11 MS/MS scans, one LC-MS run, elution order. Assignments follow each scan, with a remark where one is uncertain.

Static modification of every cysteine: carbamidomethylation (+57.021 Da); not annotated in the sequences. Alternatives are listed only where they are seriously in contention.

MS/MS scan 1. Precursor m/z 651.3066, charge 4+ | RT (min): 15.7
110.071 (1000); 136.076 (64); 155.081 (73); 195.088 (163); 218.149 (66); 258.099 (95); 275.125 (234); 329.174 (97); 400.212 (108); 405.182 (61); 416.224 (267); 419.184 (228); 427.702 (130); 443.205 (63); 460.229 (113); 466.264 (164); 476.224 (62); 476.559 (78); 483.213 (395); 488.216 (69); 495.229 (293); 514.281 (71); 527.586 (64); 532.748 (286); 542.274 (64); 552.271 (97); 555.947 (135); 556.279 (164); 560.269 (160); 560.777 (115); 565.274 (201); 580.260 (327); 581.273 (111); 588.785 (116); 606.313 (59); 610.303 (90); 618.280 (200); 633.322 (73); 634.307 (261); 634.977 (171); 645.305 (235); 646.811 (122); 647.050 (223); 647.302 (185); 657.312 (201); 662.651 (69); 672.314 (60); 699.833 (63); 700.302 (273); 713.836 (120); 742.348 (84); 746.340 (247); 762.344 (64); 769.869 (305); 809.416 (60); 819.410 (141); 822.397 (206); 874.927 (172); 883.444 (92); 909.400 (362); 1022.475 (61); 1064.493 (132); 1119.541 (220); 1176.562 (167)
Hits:
* HGYSSPAHQVPQHGPLYQSDSGPR, 99%
Molecular formula: C113H164N36O36
Matched intensity: 72%
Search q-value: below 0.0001
From protein: Thrombospondin type-1 domain-containing protein 4 (THSD4, Q6ZMP0)
Residues whose order the peaks leave open: Y3-A7, S19-D20, S21-R24
Fragment matches: 110.071 -> H immonium, 136.076 -> Y immonium, 155.081 -> int GP, 195.088 -> b2, 416.224 -> y4, 419.184 -> b8(2+), 476.224 -> b13(3+), 476.559 -> b13(3+) M+1, 483.213 -> b9(2+), 495.229 -> b14(3+), 527.586 -> b15(3+), 532.748 -> b10(2+), 560.269 -> y10(2+), 565.274 -> b16(3+), 581.273 -> b11(2+), 588.785 -> y11(2+), 618.280 -> y6, 634.977 -> y17(3+), 645.305 -> b12(2+), 646.811 -> precursor-H2O(4+), 647.050 -> precursor-NH3(4+), 647.302 -> precursor-NH3(4+) M+1, 657.312 -> y12(2+), 700.302 -> b7, 713.836 -> b13(2+), 742.348 -> b14(2+), 746.340 -> y7, 769.869 -> y14(2+), 819.410 -> y15(2+), 822.397 -> y23(3+), 874.927 -> y16-NH3(2+), 883.444 -> y16(2+), 909.400 -> y8, 1022.475 -> y9, 1064.493 -> b10, 1119.541 -> y10, 1176.562 -> y11

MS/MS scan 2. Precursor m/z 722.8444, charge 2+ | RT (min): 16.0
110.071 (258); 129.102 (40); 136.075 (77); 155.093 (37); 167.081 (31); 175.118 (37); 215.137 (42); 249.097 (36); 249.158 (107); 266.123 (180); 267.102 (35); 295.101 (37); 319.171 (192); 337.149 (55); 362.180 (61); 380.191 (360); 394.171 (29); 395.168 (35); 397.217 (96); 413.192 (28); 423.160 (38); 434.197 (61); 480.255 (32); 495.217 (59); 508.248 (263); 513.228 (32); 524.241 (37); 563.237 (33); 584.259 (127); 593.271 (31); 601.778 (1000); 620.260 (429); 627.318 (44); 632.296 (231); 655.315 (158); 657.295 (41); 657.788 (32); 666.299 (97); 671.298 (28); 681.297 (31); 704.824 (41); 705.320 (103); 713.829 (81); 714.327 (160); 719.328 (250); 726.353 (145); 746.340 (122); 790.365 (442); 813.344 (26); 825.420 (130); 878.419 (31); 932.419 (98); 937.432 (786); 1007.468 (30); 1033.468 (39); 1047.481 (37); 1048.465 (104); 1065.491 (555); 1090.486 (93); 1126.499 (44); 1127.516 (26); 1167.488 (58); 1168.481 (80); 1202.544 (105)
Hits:
* LEHQFAVGEDSGR, 99%
Molecular formula: C61H93N19O22
Matched intensity: 76%
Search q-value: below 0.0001
From protein: Lysosomal alpha-mannosidase (MAN2B1, O00754)
Residues whose order the peaks leave open: S11-G12
Fragment matches: 110.071 -> H immonium, 175.118 -> y1, 215.137 -> a2, 266.123 -> int HQ, 319.171 -> y3, 362.180 -> b3-H2O, 380.191 -> b3, 395.168 -> int EHQ, 413.192 -> int HQF, 434.197 -> y4, 480.255 -> a4, 508.248 -> b4, 524.241 -> y10-H2O(2+), 563.237 -> y5, 601.778 -> y11(2+), 620.260 -> y6, 627.318 -> a5, 655.315 -> b5, 657.295 -> y12-H2O(2+), 657.788 -> y12-NH3(2+), 666.299 -> y12(2+), 713.829 -> precursor-H2O(2+), 714.327 -> precursor-NH3(2+), 719.328 -> y7, 726.353 -> b6, 790.365 -> y8, 825.420 -> b7, 937.432 -> y9, 1047.481 -> y10-H2O, 1048.465 -> y10-NH3, 1065.491 -> y10, 1202.544 -> y11

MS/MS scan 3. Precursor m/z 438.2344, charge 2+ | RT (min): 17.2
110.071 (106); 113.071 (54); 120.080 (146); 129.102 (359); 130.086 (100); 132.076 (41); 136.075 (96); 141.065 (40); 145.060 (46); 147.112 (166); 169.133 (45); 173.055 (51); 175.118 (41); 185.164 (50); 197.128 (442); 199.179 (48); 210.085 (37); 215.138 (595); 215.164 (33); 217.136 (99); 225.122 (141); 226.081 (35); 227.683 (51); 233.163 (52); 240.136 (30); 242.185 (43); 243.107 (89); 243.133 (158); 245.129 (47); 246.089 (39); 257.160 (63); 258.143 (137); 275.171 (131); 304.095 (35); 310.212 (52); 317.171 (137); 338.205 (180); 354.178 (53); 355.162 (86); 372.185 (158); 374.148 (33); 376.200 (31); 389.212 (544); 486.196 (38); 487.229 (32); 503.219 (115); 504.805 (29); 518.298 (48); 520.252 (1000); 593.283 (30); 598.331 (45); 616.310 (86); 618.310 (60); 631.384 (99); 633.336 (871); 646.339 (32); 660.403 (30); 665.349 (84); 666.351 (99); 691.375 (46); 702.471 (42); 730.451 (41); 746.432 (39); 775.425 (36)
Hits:
* ELLMNQK, 99%
Molecular formula: C37H66N10O12S
Matched intensity: 68%
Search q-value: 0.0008
From protein: Protein FAM107B (FAM107B, Q9H098)
Residues whose order the peaks leave open: E1-L2
Fragment matches: 129.102 -> y1-H2O, 130.086 -> y1-NH3, 147.112 -> y1, 215.138 -> a2, 217.136 -> int LM-CO, 225.122 -> b2-H2O, 243.107 -> int NQ, 243.133 -> b2, 245.129 -> int LM, 246.089 -> int MN, 257.160 -> y2-H2O, 258.143 -> y2-NH3, 275.171 -> y2, 317.171 -> y5(2+), 338.205 -> b3-H2O, 372.185 -> y3-NH3, 374.148 -> int MNQ, 389.212 -> y3, 487.229 -> int LMNQ, 503.219 -> y4-NH3, 520.252 -> y4, 616.310 -> y5-NH3, 633.336 -> y5

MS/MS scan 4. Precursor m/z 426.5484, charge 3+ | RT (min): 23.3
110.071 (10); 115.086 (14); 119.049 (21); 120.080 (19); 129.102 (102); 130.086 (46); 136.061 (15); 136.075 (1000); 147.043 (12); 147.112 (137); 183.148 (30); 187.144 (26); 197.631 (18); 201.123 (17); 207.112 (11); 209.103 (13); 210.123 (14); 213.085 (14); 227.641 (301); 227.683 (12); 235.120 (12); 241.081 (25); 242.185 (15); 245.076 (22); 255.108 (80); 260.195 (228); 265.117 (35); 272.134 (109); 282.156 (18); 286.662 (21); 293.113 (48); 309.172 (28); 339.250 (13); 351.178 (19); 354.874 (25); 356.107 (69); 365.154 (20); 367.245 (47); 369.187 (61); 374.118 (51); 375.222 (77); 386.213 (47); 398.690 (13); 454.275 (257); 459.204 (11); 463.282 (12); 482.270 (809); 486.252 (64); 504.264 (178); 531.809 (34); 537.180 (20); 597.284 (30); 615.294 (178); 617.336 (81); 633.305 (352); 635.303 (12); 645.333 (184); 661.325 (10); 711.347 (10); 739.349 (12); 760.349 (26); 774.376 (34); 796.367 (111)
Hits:
* DRPIYEEDLK, 99%
Molecular formula: C56H88N14O20
Matched intensity: 83%
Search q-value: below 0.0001
From protein: Mucin-2 (MUC2, Q02817)
Residues whose order the peaks leave open: D1-R2
Fragment matches: 129.102 -> y1-H2O, 130.086 -> y1-NH3, 136.075 -> Y immonium, 147.112 -> y1, 242.185 -> y2-H2O, 245.076 -> int ED, 255.108 -> b2-NH3, 260.195 -> y2, 265.117 -> int YE-CO, 272.134 -> b2, 293.113 -> int YE, 351.178 -> b3-H2O, 356.107 -> int EED-H2O, 367.245 -> int RPI, 369.187 -> b3, 374.118 -> int EED, 375.222 -> y3, 398.690 -> y6(2+), 454.275 -> a4, 482.270 -> b4, 486.252 -> y4-H2O, 504.264 -> y4, 537.180 -> int YEED, 615.294 -> y5-H2O, 617.336 -> a5, 633.305 -> y5, 645.333 -> b5, 774.376 -> b6, 796.367 -> y6

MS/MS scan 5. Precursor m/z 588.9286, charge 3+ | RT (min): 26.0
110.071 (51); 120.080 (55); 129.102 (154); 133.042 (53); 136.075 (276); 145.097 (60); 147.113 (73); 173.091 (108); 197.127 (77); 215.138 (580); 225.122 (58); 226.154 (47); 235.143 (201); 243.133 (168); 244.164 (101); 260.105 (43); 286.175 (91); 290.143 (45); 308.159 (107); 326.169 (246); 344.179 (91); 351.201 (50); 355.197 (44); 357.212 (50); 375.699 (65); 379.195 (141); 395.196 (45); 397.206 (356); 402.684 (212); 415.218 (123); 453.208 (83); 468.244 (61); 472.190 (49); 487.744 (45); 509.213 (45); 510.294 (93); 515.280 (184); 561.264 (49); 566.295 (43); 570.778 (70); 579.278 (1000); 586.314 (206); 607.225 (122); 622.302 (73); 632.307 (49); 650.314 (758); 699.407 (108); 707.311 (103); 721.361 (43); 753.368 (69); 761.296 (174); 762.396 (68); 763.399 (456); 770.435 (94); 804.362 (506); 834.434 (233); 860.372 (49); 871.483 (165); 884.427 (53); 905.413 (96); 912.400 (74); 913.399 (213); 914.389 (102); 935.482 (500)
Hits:
* QNCGFPGVTPSQCANK, 90%
Molecular formula: C72H113N23O25S2
Matched intensity: 18%
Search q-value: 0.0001
From protein: Trefoil factor 1 (TFF1, P04155)
Residues whose order the peaks leave open: Q1-F5, P6-G7, S11-N15
Fragment matches: 120.080 -> F immonium, 129.102 -> y1-H2O, 133.042 -> C(cam) immonium, 147.113 -> y1, 402.684 -> y7(2+), 453.208 -> y8(2+), 570.778 -> y11-H2O(2+), 607.225 -> b5, 707.311 -> y6, 761.296 -> b7, 804.362 -> y7, 860.372 -> b8, 905.413 -> y8
Further peaks fit a co-eluting peptide: EITALAPSTM[+15.9949]K/2 at m/z 589.31, with 243.133 -> b2, 344.179 -> b3, 395.196 -> y3, 415.218 -> b4, 579.278 -> y5, 650.314 -> y6, 763.399 -> y7, 834.434 -> y8, 935.482 -> y9

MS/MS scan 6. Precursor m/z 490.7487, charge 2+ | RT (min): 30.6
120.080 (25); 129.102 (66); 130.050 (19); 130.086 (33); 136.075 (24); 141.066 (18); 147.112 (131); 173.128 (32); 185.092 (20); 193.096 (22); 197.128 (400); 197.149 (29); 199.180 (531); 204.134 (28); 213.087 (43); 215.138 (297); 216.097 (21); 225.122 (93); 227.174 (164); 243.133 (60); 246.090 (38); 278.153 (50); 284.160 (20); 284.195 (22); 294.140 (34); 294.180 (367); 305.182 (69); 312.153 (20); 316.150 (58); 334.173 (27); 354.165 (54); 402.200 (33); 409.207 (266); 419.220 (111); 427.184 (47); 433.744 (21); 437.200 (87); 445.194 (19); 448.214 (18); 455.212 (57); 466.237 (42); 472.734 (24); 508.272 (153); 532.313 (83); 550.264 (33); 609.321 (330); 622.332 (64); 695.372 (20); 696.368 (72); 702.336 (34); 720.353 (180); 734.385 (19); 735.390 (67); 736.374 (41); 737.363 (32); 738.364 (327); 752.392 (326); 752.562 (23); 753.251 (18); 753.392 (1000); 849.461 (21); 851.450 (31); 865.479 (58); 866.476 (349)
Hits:
* ELETVDFK, 99%
Molecular formula: C44H69N9O16
Matched intensity: 37%
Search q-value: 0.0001
From protein: Serpin B5 (SERPINB5, P36952)
Residues whose order the peaks leave open: none
Fragment matches: 120.080 -> F immonium, 129.102 -> y1-H2O, 130.086 -> y1-NH3, 147.112 -> y1, 215.138 -> a2, 225.122 -> b2-H2O, 243.133 -> b2, 294.180 -> y2, 316.150 -> int TVD, 354.165 -> b3-H2O, 409.207 -> y3, 455.212 -> b4-H2O, 508.272 -> y4, 609.321 -> y5, 720.353 -> y6-H2O, 738.364 -> y6, 851.450 -> y7
Further peaks fit a co-eluting peptide: ILGYINTGK/2 at m/z 489.78, with 204.134 -> y2, 227.174 -> b2, 284.195 -> b3, 305.182 -> y3, 419.220 -> y4, 695.372 -> y6, 752.392 -> y7, 865.479 -> y8

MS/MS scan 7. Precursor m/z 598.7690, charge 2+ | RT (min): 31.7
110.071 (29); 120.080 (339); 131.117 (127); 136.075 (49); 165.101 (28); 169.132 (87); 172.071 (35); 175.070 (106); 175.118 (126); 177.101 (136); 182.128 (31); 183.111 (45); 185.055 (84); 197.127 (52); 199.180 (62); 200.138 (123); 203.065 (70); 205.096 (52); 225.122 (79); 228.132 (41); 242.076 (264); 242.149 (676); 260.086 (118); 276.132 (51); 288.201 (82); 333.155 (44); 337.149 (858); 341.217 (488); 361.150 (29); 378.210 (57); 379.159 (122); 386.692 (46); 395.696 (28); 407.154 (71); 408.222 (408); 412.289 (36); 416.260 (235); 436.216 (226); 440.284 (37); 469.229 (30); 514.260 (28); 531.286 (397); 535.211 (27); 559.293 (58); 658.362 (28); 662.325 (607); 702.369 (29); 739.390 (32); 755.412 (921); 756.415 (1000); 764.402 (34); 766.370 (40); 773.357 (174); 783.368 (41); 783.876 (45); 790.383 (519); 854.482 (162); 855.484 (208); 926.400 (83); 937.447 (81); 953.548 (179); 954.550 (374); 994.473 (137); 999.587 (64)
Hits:
* NGVCSLEFDR, 60%
* none of these, 40%
Fragment matches: 120.080 -> F immonium, 172.071 -> b2, 175.118 -> y1, 662.325 -> y5-NH3, 766.370 -> y6, 926.400 -> y7
Further peaks fit a co-eluting peptide: LQVVPVAANQR/2 at m/z 597.85, with 242.149 -> b2, 341.217 -> b3, 440.284 -> b4, 559.293 -> y5, 658.362 -> y6, 755.412 -> y7, 854.482 -> y8, 953.548 -> y9

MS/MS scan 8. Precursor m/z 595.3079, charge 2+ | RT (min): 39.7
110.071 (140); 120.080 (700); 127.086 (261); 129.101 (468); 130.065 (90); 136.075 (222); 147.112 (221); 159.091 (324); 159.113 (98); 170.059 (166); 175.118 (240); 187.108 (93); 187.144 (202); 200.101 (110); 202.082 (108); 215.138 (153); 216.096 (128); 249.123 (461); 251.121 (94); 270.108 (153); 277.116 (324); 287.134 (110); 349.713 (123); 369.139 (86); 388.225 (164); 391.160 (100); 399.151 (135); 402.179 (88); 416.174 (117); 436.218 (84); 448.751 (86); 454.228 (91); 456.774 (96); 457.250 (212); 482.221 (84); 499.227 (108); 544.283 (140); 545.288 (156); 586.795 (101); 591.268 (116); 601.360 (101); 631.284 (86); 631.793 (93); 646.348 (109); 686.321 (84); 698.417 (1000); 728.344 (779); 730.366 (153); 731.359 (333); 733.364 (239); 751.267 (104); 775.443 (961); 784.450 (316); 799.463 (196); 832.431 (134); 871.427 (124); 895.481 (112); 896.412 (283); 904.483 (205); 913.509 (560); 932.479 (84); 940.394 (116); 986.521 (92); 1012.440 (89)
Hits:
* FENTPEIAIR, 90%
Molecular formula: C53H84N14O17
Matched intensity: 32%
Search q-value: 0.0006
From protein: Plexin-D1 (PLXND1, Q9Y4D7)
Residues whose order the peaks leave open: F1-E2, E6-I9
Fragment matches: 120.080 -> F immonium, 175.118 -> y1, 249.123 -> a2, 277.116 -> b2, 349.713 -> y6(2+), 391.160 -> b3, 448.751 -> y8-NH3(2+), 457.250 -> y8(2+), 586.795 -> precursor-NH3(2+), 601.360 -> y5, 698.417 -> y6, 799.463 -> y7, 913.509 -> y8

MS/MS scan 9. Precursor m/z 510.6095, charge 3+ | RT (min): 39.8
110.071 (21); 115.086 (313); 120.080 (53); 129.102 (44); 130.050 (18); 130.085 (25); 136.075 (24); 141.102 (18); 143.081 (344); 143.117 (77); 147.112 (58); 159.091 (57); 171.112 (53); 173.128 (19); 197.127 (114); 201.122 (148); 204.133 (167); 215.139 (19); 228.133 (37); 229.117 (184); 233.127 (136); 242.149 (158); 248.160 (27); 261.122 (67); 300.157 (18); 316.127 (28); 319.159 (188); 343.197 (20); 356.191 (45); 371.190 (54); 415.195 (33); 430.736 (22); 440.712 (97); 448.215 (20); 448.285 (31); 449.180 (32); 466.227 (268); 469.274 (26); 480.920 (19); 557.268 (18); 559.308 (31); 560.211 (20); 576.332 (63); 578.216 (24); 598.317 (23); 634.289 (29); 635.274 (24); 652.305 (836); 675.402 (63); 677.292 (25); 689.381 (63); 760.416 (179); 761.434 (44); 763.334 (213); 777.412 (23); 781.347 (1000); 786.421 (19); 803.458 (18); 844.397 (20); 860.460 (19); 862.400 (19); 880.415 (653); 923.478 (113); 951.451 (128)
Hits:
* VQQLEEQVQSLTK, 90%
Molecular formula: C65H112N18O24
Matched intensity: 7%
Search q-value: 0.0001
From protein: EMILIN-1 (EMILIN1, Q9Y6C2)
Residues whose order the peaks leave open: V1-Q2, Q9-L11
Fragment matches: 129.102 -> y1-H2O, 130.085 -> y1-NH3, 147.112 -> y1, 228.133 -> b2, 248.160 -> y2, 356.191 -> b3, 469.274 -> b4, 559.308 -> y5-NH3, 576.332 -> y5, 598.317 -> b5, 675.402 -> y6, 803.458 -> y7

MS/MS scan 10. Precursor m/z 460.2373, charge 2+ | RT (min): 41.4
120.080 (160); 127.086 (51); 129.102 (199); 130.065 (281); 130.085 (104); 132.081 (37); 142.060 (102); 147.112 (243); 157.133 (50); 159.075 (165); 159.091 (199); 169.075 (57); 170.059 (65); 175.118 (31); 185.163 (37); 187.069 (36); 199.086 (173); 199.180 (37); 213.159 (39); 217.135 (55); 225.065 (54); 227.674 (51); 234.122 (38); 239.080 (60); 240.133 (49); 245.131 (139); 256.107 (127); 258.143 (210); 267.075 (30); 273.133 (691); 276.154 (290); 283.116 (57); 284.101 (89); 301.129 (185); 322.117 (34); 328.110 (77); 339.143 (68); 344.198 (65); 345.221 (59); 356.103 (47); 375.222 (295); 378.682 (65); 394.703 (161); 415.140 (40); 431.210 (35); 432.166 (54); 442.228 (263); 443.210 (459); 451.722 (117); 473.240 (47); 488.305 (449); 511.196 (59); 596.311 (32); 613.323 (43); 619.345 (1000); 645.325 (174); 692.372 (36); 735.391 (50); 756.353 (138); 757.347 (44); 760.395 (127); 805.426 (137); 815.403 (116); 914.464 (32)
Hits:
* NWMLVEK, 99%
Molecular formula: C42H66N10O11S
Matched intensity: 58%
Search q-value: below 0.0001
From protein: Adenosine kinase (ADK, P55263)
Residues whose order the peaks leave open: none
Fragment matches: 129.102 -> y1-H2O, 130.085 -> y1-NH3, 147.112 -> y1, 159.091 -> W immonium, 185.163 -> int LV-CO, 213.159 -> int LV, 217.135 -> int ML-CO, 245.131 -> int ML, 258.143 -> y2-H2O, 273.133 -> a2, 276.154 -> y2, 283.116 -> b2-H2O, 284.101 -> b2-NH3, 301.129 -> b2, 344.198 -> int MLV, 375.222 -> y3, 394.703 -> y6-NH3(2+), 415.140 -> b3-NH3, 431.210 -> int WML, 432.166 -> b3, 451.722 -> precursor-NH3(2+), 473.240 -> int MLVE, 488.305 -> y4, 619.345 -> y5, 805.426 -> y6

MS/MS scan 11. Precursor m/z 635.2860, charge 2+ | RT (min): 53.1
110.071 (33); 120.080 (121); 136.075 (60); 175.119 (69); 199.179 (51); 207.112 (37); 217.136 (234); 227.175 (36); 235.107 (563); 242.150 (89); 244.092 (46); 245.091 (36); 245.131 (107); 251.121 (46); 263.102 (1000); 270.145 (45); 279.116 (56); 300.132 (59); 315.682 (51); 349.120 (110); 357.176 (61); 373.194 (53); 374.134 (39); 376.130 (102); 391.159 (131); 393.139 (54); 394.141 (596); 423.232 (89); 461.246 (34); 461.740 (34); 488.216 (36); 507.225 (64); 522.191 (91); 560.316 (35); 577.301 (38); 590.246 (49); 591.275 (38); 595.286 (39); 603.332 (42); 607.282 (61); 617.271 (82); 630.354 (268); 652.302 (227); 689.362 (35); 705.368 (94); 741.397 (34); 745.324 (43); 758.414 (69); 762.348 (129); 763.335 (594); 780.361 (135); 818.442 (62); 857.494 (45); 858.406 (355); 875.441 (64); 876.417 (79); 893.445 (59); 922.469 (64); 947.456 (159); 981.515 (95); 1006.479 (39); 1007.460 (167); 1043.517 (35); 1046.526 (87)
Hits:
* FDMLM[+15.9949]SPEGAR, 75%
* none of these, 25%
Fragment matches: 120.080 -> F immonium, 175.119 -> y1, 217.136 -> int ML-CO, 235.107 -> a2, 245.091 -> b2-H2O, 245.131 -> int ML, 263.102 -> b2, 376.130 -> b3-H2O, 394.141 -> b3, 507.225 -> b4, 745.324 -> y7-H2O, 763.335 -> y7, 858.406 -> y8-H2O, 876.417 -> y8, 1007.460 -> y9

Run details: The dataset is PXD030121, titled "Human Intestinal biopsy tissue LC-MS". Biological source: Homo sapiens. Recorded for this sample: material: colon biopsy tissue; clinical group: severe ulcerative colitis; treatment: none (no infliximab history). Digestion enzyme: trypsin. Instrument and fragmentation method: Orbitrap Exploris 480, HCD.